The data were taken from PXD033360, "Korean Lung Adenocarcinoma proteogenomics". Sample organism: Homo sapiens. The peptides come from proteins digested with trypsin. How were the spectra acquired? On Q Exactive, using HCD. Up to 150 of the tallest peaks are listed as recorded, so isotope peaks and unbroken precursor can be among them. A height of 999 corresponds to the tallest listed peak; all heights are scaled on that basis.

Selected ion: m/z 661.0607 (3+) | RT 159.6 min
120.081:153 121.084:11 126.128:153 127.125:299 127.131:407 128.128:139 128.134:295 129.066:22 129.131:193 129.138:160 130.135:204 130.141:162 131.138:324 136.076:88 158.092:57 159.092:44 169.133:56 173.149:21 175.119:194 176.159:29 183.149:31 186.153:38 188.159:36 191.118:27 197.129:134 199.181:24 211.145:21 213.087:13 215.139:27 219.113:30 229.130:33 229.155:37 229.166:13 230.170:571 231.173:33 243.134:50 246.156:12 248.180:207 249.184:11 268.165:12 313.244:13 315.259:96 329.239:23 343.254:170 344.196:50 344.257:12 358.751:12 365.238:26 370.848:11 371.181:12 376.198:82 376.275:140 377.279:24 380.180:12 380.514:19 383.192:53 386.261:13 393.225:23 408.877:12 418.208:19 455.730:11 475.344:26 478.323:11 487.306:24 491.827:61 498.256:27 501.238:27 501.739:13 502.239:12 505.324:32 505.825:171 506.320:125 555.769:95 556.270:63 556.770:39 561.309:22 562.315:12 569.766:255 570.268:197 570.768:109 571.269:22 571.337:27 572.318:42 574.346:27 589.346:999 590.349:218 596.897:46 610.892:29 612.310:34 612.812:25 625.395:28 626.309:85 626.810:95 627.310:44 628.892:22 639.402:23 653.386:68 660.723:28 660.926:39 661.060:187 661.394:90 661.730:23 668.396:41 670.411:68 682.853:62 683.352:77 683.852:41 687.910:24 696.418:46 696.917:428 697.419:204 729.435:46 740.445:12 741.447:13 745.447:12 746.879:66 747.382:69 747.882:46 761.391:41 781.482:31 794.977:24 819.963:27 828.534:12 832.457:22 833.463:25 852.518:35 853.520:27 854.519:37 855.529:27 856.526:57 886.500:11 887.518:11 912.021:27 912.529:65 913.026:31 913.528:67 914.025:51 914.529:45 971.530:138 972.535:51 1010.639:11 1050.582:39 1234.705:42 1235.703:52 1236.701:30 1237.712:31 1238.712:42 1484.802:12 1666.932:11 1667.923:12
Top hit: (tmt)-LYFK(tmt)PIGDPVFAR
Certainty: 0.99
Other contenders: none found
Chemical formula: C91[13C]8H151N19[15N]2O21 | Theoretical neutral mass: 1980.1602 Da | Mass error: +0.0 ppm | Matched intensity: 66% | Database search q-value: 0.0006 | From protein: Structural maintenance of chromosomes flexible hinge domain-containing protein 1 (SMCHD1, A6NHR9) | Protein positions: 1799-1811 | Organism: Homo sapiens | Observed mass: 1980.160 Da | Order not shown by the fragments: P5-I6
Labelled peaks:
120.08 immonium F
121.08 immonium F isotope
126.13 reporter ion
127.13 reporter ion
127.13 reporter ion
128.13 reporter ion
128.13 reporter ion
129.13 reporter ion
129.14 reporter ion
130.14 reporter ion
130.14 reporter ion
131.14 reporter ion
136.08 immonium Y
158.09 y1-17
169.13 internal-PV-28
175.12 y1
183.15 internal-PI-28
191.12 internal-FA-28
197.13 internal-PV
211.15 internal-PI
213.09 internal-DP
219.11 internal-FA
229.13 y2-17
230.17 intact tag
231.17 intact tag isotope
246.16 y2
268.17 internal-PIG
315.26 a1
343.25 b1
344.20 internal-PVF
344.26 b1 isotope
376.20 y3-17
383.19 internal-PIGD
393.23 y3
478.32 a2
505.83 b4^2
506.32 b2
572.32 y5-17
589.35 y5
590.35 y5 isotope
610.89 b6^2
625.40 a3
639.40 b7^2
653.39 b3
661.06 precursor^3
661.39 precursor^3 isotope
661.73 precursor^3 2nd isotope
668.40 internal-YFK(tmt)
687.91 b8-18^2
696.92 b8^2
697.42 b8^2 isotope
745.45 b9^2
761.39 y7
794.98 b10^2
819.96 y12^2
971.53 y9
972.54 y9 isotope
1010.64 b4